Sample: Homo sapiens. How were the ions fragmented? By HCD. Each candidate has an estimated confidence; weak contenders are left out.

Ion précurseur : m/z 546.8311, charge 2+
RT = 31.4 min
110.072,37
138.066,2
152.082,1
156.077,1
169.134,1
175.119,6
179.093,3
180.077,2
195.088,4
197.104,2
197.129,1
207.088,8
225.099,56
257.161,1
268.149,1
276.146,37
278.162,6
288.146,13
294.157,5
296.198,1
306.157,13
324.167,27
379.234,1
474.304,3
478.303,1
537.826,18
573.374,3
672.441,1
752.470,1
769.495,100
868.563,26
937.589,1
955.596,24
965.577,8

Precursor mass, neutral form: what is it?
Neutral mass = 2 × (m/z − 1.00728) = 1091.648 Da.

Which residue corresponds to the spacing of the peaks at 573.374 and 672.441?
The separation is 99.067, consistent with valine (V) at residue mass 99.068.

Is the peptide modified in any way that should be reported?
No, nothing to report.

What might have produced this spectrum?
1. HSVPVVTVVR, probability 99%

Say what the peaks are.
769.50  y7
225.10  b2
110.07  Imm-H
324.17  b3
868.56  y8
955.60  y9
537.83  precursor-H2O^2+
306.16  b3-H2O
207.09  b2-H2O
175.12  y1
573.37  y5
474.30  y4
197.10  a2
672.44  y6
197.13  internal VP
478.30  y9^2+
937.59  y9-H2O
752.47  y7-NH3
296.20  internal VPV
257.16  y2-NH3
169.13  internal VP-CO

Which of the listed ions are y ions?
y1, y4, y5, y6, y7, y8 and y9.

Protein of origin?
Protein HTATIP2 (HTATIP2, Q9BUP3), residues 199 to 208.